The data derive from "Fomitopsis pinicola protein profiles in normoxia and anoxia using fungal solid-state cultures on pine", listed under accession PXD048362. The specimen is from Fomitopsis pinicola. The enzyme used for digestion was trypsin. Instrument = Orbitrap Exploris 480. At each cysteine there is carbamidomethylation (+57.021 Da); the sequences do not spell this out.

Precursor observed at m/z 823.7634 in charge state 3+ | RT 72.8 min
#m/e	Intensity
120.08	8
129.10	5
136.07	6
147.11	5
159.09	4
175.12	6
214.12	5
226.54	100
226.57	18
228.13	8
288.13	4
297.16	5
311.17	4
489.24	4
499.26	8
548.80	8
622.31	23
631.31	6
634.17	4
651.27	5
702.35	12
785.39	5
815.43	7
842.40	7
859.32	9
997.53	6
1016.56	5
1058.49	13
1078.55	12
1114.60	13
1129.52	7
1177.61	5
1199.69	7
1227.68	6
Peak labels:
147.11 → y1
622.31 → y6
785.39 → y7
842.40 → y8
1058.49 → y10
1129.52 → y11
214.12 → b2
1114.60 → b11
1227.68 → b12
129.10 → y1-18
297.16 → b3-18
997.53 → b10-18
499.26 → b10-18^2
548.80 → b11-18^2
1199.69 → a12
120.08 → imm(F)
136.07 → imm(Y)
Best hit: VNTRPGFGVSVILASEGYPGSYAK
Confidence: 0.90
Theoretical neutral mass: 2468.2700 Da
Share of listed intensity explained: 39%
Protein match: ATP-grasp domain-containing protein (FOMPIDRAFT_50734, S8EG10)
Precursor neutral mass: 2468.268 Da
Residues the ladder does not order: V1-N2, T3-V11, S15-E16, P19-A23